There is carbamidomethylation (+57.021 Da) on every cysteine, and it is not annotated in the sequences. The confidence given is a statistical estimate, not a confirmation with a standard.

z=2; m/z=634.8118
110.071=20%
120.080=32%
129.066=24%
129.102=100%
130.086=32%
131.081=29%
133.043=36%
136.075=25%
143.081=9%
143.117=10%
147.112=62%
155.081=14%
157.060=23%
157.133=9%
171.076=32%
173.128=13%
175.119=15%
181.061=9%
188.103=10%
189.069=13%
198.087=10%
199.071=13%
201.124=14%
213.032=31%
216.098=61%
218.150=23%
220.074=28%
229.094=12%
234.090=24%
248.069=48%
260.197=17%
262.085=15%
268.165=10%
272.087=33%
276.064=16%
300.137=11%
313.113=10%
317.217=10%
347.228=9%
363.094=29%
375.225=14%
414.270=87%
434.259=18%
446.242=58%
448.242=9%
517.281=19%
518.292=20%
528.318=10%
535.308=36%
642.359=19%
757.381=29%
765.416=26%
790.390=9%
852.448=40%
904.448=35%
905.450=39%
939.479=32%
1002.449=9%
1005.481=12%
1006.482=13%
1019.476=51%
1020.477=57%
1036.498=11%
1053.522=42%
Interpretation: TNNSSMVTSSLK, probability 99%
PTMs: none
Elemental formula: C50H89N15O21S
Calculated mass: 1267.6078 Da
Precursor error: +1.0 ppm
Share of listed intensity explained: 32%
Bonds covered: 9 of 11
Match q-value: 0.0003
Observed mass: 1267.609 Da
Residues the ladder does not order: T1-N2, M6-V7
Fragment annotation: 129.102 y1-H2O | 130.086 y1-NH3 | 147.112 y1 | 188.103 a2 | 198.087 b2-H2O | 199.071 b2-NH3 | 216.098 b2 | 260.197 y2 | 313.113 b3-NH3 | 347.228 y3 | 434.259 y4 | 535.308 y5 | 765.416 y7 | 852.448 y8 | 939.479 y9 | 1036.498 y10-NH3 | 1053.522 y10

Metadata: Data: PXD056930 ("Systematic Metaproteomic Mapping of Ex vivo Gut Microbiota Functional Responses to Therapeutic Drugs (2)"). Sample conditions: organism: human gut metagenome; material: feces (ex vivo cultured gut microbiota). Protease used: trypsin. Fragmentation was carried out by HCD, with Orbitrap Exploris 480 as the instrument.